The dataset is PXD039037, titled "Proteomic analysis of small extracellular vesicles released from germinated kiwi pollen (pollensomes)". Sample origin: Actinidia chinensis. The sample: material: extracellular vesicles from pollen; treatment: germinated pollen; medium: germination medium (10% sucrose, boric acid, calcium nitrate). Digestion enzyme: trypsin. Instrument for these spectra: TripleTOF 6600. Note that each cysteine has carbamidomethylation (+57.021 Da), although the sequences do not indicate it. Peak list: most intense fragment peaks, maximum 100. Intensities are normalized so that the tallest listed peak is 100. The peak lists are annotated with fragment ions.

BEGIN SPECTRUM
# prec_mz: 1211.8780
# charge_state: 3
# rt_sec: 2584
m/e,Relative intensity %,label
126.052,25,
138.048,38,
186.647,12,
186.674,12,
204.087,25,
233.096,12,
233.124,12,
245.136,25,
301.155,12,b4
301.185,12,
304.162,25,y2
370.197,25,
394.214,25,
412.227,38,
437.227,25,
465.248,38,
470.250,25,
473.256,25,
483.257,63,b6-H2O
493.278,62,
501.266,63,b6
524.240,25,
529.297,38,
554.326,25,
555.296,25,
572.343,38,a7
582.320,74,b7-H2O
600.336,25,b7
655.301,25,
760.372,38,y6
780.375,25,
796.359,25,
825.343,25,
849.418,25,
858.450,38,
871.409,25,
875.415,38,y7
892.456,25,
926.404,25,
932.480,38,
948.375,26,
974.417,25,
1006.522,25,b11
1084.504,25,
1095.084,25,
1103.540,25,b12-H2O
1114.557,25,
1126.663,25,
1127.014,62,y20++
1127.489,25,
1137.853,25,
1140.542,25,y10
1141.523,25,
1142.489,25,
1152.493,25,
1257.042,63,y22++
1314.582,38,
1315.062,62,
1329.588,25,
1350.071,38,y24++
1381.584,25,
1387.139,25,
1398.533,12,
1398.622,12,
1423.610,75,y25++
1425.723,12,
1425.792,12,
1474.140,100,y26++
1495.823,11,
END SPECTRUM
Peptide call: ATGASLVSTFADMEGEETFDSSFLGHADEVVEER
Reliability: fairly high, 90%
Mods: none
Precursor error: +0.6 ppm
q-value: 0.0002
Source protein: T-complex protein 1 subunit alpha (CEY00_Acc07674, A0A2R6RCW8)
Location: 325-358
Observed mass: 3632.612 Da
Residues whose order the peaks leave open: A1-A4, S5-L6, M13-E14, G15-L24, G25-A27, E29-E32, E33-R34